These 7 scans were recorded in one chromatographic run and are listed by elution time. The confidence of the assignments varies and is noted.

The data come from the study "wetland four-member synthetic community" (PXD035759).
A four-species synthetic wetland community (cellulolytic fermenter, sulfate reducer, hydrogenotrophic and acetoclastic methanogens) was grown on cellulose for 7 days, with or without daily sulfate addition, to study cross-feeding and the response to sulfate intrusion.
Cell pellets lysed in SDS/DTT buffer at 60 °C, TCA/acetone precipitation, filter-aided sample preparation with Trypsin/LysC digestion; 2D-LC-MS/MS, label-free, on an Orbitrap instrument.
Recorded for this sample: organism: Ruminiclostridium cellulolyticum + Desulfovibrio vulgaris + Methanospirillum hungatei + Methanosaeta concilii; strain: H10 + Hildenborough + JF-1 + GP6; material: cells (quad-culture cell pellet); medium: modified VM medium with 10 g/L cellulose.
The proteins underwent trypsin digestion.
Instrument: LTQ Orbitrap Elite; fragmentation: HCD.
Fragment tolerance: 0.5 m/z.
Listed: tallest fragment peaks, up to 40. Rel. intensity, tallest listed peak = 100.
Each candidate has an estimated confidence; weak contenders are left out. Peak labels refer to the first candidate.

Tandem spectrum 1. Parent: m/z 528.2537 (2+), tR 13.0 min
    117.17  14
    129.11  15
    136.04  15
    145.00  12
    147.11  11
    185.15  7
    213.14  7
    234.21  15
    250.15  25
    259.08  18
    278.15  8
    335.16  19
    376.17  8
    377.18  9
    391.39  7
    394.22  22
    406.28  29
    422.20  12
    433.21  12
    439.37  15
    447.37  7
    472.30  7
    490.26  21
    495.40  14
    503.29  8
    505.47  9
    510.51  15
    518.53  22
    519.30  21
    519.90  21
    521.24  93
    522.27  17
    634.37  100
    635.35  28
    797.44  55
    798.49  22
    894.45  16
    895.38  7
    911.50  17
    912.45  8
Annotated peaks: 147.11 is y1+ +K | 234.21 is y2+ +S | 335.16 is y3+ +T | 406.28 is y4+ +A | 521.24 is y5+ +D | 634.37 is y6+ +I | 797.44 is y7+ +Y | 911.50 is y8+ +N | 145.00 is b2+ +GS | 259.08 is b3+ +N | 422.20 is b4+ +Y | 129.11 is y1-H2O+ | 503.29 is y5-H2O+ | 894.45 is y8-NH3+ | 447.37 is y8-H2O++ | 117.17 is a2+ | 394.22 is a4+ | 136.04 is immonium Y | 522.27 is y5+ iso1 | 635.35 is y6+ iso1 | 798.49 is y7+ iso1 | 895.38 is y8-NH3+ iso1 | 912.45 is y8+ iso1
Best match: GSNYIDATSK
Confidence: 99%
Not ruled out: none
Formula: C44H70N12O18
Calculated mass: 1054.4931 Da
Precursor error: -0.2 ppm

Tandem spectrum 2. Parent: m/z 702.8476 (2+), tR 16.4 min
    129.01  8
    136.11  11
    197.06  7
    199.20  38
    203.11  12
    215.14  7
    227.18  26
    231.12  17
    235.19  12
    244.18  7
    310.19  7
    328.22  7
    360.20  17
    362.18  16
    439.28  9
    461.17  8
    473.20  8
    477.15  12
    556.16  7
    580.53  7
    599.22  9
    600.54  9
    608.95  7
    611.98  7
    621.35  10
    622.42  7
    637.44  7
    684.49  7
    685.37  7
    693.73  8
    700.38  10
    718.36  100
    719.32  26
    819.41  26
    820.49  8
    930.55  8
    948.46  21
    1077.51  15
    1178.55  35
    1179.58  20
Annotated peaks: 362.18 is y4+ | 477.15 is y5+ +N[Deamidated] | 621.35 is y7+ +GS | 718.36 is y8+ +P | 819.41 is y9+ +T | 948.46 is y10+ +E | 1077.51 is y11+ +E | 1178.55 is y12+ +T | 227.18 is b2+ +IL | 328.22 is b3+ +T | 700.38 is y8-H2O+ | 637.44 is y13-H2O++ | 310.19 is b3-H2O+ | 439.28 is b4-H2O+ | 199.20 is a2+ | 693.73 is prec-H2O++ | 719.32 is y8+ iso1 | 820.49 is y9+ iso1 | 1179.58 is y12+ iso1
Best match: ILTEETPGSN[Deamidated]GSAK
Confidence: 98%
Not ruled out: none
Formula: C58H97N15O25
Calculated mass: 1403.6780 Da
Precursor error: +1.9 ppm

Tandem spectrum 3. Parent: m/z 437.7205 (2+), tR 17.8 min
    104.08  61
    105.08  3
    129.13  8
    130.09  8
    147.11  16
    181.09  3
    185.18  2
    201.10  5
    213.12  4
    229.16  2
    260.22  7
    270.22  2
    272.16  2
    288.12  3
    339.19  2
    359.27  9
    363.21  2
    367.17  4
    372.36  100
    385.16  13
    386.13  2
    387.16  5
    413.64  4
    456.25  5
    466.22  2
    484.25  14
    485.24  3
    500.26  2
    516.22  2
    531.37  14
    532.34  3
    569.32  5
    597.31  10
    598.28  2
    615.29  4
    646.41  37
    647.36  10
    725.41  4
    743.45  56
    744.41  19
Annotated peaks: 147.11 is y1+ +K | 260.22 is y2+ +I | 359.27 is y3+ +V | 531.37 is y5+ +GD | 646.41 is y6+ +N[Deamidated] | 743.45 is y7+ +P | 372.36 is y7++ | 229.16 is b2+ +MP | 516.22 is b5+ +N[Deamidated]GD | 615.29 is b6+ +V | 129.13 is y1-H2O+ | 130.09 is y1-NH3+ | 456.25 is y4-H2O+ | 725.41 is y7-H2O+ | 597.31 is b6-H2O+ | 201.10 is a2+ | 532.34 is y5+ iso1 | 647.36 is y6+ iso1 | 744.41 is y7+ iso1
Best match: MPN[Deamidated]GDVIK
Confidence: 99%
Not ruled out: none
Formula: C37H63N9O13S
Calculated mass: 873.4266 Da
Precursor error: -0.2 ppm

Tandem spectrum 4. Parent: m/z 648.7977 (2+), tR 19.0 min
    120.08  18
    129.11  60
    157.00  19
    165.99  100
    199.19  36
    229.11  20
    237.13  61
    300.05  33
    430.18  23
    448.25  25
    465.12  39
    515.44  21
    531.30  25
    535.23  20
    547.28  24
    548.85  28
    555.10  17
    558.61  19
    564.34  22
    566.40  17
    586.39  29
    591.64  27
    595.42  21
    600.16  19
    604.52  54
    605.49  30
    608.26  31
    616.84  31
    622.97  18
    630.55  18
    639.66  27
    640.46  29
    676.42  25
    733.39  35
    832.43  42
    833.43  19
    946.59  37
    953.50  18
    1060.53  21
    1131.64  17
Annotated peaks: 165.99 is y1+ +M[Oxidation] | 237.13 is y2+ +A | 465.12 is y4+ +NN | 564.34 is y5+ +V | 157.00 is b2+ +GV | 515.44 is b5+ +KDD | 586.39 is b6+ +A | 733.39 is b7+ +F | 832.43 is b8+ +V | 946.59 is b9+ +N | 1060.53 is b10+ +N | 1131.64 is b11+ +A | 566.40 is b11++ | 448.25 is y4-NH3+ | 547.28 is y5-NH3+ | 129.11 is a2+ | 639.66 is prec-H2O++ | 120.08 is immonium F | 833.43 is b8+ iso1
Best match: GVKDDAFVNNAM[Oxidation]
Confidence: 99%
Not ruled out: none
Formula: C54H85N15O20S
Calculated mass: 1295.5816 Da
Precursor error: -0.6 ppm

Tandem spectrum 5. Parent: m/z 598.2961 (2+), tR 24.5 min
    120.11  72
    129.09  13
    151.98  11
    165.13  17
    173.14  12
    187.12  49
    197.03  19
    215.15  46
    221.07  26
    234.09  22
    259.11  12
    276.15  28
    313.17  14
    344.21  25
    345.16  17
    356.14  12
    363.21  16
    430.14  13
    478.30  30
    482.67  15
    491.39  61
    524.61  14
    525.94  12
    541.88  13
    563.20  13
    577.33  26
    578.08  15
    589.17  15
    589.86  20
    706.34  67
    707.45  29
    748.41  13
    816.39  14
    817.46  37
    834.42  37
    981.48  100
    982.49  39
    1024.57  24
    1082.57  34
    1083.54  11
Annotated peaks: 234.09 is y2+ +SK | 363.21 is y3+ +E | 478.30 is y4+ +D | 577.33 is y5+ +V | 706.34 is y6+ +E | 834.42 is y7+ +Q | 981.48 is y8+ +F | 491.39 is y8++ | 1082.57 is y9+ +T | 541.88 is y9++ | 215.15 is b2+ +LT | 129.09 is y1-H2O+ | 197.03 is b2-H2O+ | 344.21 is b3-H2O+ | 187.12 is a2+ | 816.39 is b7-NH3+ or y7-H2O+ | 589.17 is prec-H2O++ | 120.11 is immonium F | 707.45 is y6+ iso1 | 982.49 is y8+ iso1 | 1083.54 is y9+ iso1
Best match: LTFQEVDESK
Confidence: 99%
Not ruled out: none
Formula: C52H82N12O20
Calculated mass: 1194.5768 Da
Precursor error: +0.7 ppm

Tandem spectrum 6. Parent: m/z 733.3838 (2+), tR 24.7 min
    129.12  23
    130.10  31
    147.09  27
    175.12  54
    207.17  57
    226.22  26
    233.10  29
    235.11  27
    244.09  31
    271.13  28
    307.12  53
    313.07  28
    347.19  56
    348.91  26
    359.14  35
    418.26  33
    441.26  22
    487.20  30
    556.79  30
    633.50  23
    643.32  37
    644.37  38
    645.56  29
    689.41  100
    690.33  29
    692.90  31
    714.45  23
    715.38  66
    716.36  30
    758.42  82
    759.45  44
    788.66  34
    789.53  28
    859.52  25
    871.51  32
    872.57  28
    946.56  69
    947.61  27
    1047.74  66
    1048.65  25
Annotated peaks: 147.09 is y1+ +K | 347.19 is y3+ +TV | 689.41 is y6+ +QTI | 788.66 is y7+ +V | 859.52 is y8+ +A | 946.56 is y9+ +S | 1047.74 is y10+ +T | 271.13 is b3+ +VGN | 418.26 is b4+ +M[Oxidation] | 758.42 is b8-H2O+ | 129.12 is a2+ or y1-H2O+ | 690.33 is y6+ iso1 | 759.45 is b8-H2O+ iso1 | 947.61 is y9+ iso1 | 1048.65 is y10+ iso1
Best match: VGNM[Oxidation]TSAVQTITVK via the M+1 peak
Confidence: 60%
Not ruled out: VGNM[Oxidation]TSAVQ[Deamidated]TITVK 10%; VGN[Deamidated]M[Oxidation]TSAVQTITVK 10%

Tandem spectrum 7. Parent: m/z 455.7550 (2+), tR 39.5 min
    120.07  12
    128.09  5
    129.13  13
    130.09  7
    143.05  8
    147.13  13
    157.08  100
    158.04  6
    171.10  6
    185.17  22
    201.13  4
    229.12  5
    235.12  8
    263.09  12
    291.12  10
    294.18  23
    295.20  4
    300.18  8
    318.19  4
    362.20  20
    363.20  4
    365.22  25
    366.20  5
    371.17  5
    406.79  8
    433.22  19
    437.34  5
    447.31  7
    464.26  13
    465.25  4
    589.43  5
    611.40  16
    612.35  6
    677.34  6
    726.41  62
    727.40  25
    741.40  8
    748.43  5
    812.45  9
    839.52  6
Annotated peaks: 147.13 is y1+ +K | 294.18 is y2+ +F | 365.22 is y3+ +A | 464.26 is y4+ +V | 611.40 is y5+ +F | 726.41 is y6+ +D | 839.52 is y7+ +L | 185.17 is b2+ +AL | 300.18 is b3+ +D | 129.13 is y1-H2O+ | 157.08 is a2+ | 589.43 is a6+ | 120.07 is immonium F | 366.20 is y3+ iso1 | 465.25 is y4+ iso1 | 612.35 is y5+ iso1 | 727.40 is y6+ iso1
Best match: ALDFVAFK
Confidence: 99%
Not ruled out: none
Formula: C45H67N9O11
Calculated mass: 909.4960 Da
Precursor error: -0.6 ppm